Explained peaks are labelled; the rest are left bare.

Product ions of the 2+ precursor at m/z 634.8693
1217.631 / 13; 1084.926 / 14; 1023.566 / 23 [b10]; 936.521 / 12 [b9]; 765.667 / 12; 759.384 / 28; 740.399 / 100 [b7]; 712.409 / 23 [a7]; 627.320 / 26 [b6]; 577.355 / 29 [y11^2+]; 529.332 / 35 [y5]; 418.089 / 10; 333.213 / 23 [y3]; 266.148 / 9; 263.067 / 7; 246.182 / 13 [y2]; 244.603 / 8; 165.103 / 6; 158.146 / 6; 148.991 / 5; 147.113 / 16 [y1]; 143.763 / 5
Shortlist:
1) DRAGNLIPVSVK - 99%
Modifications: none; Elemental formula: C55H97N17O17; Theoretical neutral mass: 1267.7248 Da; Matched intensity: 71%; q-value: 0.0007; Observed mass: 1267.724 Da

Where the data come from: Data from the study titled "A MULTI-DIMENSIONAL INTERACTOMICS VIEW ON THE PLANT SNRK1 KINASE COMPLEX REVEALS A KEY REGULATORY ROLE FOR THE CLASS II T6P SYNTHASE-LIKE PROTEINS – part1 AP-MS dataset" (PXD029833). This sample is of Arabidopsis thaliana origin. Protease: trypsin.